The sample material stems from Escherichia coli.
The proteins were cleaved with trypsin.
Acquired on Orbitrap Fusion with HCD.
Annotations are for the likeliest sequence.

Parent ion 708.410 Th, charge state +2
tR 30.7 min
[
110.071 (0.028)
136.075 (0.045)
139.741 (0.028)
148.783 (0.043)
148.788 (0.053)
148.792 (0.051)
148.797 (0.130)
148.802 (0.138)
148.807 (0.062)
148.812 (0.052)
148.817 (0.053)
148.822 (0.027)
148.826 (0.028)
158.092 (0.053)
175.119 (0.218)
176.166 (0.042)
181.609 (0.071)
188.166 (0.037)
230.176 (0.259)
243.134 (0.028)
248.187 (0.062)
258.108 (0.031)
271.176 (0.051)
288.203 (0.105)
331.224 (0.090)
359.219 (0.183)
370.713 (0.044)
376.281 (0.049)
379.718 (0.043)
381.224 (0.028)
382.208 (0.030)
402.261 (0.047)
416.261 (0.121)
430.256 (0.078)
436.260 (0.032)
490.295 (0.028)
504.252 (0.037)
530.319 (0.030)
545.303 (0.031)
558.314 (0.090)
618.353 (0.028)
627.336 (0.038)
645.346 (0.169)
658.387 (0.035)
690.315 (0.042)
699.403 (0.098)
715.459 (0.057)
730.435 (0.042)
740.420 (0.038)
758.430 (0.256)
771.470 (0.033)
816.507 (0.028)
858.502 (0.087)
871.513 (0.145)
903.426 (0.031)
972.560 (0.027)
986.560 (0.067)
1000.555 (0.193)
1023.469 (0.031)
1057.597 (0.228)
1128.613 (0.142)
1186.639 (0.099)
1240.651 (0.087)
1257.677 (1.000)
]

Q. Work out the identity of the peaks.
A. 175.12 is y1 +R | 288.20 is y2 +I | 416.26 is y3 +Q | 545.30 is y4 +E | 658.39 is y5 +L | 771.47 is y6 +L | 858.50 is y7 +S | 986.56 is y8 +Q | 1057.60 is y9 +A | 558.31 is b3 +(+229.16)-EAQ | 645.35 is b4 +S | 758.43 is b5 +L | 871.51 is b6 +L | 1000.56 is b7 +E | 1128.61 is b8 +Q | 158.09 is y1-NH3 | 271.18 is y2-NH3 | 627.34 is b4-H2O | 740.42 is b5-H2O | 530.32 is a3 | 972.56 is a7 | 699.40 is parent-H2O²⁺ | 243.13 is internal-LE | 258.11 is internal-EQ

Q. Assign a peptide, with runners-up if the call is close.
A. (+229.16)-EAQSLLEQIR (confidence 99%)

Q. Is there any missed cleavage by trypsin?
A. There are none.

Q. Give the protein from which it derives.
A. Alkyl hydroperoxide reductase subunit F (ahpF, P35340), residues 104 to 113.

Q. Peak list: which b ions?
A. b3, b4, b5, b6, b7 and b8.